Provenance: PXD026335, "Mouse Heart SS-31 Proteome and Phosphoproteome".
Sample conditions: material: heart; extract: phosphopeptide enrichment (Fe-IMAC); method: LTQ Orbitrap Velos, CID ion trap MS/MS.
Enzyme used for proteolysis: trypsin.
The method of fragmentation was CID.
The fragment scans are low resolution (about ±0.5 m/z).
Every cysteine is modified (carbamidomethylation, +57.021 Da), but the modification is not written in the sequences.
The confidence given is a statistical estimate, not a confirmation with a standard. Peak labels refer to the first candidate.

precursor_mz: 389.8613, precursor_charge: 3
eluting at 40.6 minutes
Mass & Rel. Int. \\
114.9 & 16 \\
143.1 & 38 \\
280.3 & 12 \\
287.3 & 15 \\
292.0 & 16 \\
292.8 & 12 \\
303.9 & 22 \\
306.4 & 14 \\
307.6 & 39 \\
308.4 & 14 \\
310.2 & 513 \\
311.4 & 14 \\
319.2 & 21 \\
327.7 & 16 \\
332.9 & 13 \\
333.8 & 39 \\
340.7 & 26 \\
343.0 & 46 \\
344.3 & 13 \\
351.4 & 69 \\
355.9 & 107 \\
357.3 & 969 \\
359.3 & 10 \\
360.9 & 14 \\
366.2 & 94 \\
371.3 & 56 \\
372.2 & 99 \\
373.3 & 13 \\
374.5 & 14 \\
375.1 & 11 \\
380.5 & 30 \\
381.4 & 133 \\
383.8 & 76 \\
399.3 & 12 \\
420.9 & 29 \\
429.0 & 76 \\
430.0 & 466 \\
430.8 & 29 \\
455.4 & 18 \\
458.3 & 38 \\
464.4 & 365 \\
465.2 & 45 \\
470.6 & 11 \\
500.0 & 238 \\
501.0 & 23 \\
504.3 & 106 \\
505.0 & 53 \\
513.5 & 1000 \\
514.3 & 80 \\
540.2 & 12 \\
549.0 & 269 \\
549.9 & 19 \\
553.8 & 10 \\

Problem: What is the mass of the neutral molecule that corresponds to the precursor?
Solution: A neutral mass of 1166.562 Da follows from (m/z − 1.00728) × 3.

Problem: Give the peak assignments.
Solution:
b2: 143.1
y5^2: 307.6
b3: 310.2
b6^2: 355.9
prec-98^3: 357.3
y9^3: 366.2
y3: 371.3
y6-18^2: 372.2
y6^2: 381.4
y7^2: 430.0
y4: 458.3
y8-98^2: 464.4
y9-98^2: 500.0
y8-18^2: 504.3
y8^2: 513.5
y9^2: 549.0

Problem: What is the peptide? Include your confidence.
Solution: AAS[Phospho]PFRSPVR
Posterior probability: 99%
Lower-ranked matches: n/a

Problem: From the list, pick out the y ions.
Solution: y3, y4, y5, y6, y7, y8 and y9.

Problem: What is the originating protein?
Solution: BAG family molecular chaperone regulator 3 (Bag3, Q9JLV1), residues 268 to 277.